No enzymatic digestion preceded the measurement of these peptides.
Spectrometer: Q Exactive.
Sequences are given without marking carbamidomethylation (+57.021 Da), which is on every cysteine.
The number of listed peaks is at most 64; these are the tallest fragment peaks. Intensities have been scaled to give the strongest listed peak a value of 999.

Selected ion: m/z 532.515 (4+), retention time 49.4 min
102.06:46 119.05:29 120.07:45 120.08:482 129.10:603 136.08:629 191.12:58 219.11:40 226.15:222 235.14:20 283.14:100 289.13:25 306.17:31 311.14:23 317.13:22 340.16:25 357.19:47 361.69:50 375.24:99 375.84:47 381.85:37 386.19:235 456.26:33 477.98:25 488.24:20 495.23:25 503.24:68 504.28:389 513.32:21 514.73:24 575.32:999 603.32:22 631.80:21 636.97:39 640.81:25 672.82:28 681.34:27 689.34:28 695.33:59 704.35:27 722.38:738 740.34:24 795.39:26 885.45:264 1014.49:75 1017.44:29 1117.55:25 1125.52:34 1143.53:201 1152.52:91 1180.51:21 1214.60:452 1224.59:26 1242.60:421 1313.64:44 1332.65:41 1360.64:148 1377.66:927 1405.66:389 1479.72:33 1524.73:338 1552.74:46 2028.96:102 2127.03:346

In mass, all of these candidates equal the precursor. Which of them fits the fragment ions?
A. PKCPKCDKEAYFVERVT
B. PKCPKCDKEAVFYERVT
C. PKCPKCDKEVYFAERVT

Final answer: C, PKCPKCDKEVYFAERVT.

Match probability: 98%
Fragment ions: 120.07: y(1), 375.24: y(3), 504.28: y(4), 575.32: y(5), 722.38: y(6), 361.69: y(6)(2+), 885.45: y(7), 226.15: b(2), 386.19: b(3), 306.17: b(5)(2+), 1014.49: b(8), 1143.53: b(9), 381.85: b(9)(3+), 1242.60: b(10), 1405.66: b(11), 1552.74: b(12), 636.97: b(15)(3+), 102.06: y(1)-18, 1125.52: b(9)-18, 1224.59: b(10)-18, 1214.60: a(10), 1377.66: a(11), 1524.73: a(12), 2127.03: precursor, 191.12: int FA-28, 219.11: int FA, 283.14: int YF-28, 289.13: int KC, 311.14: int YF, 357.19: int AER, 456.26: int AERV, 120.08: immonium F, 136.08: immonium Y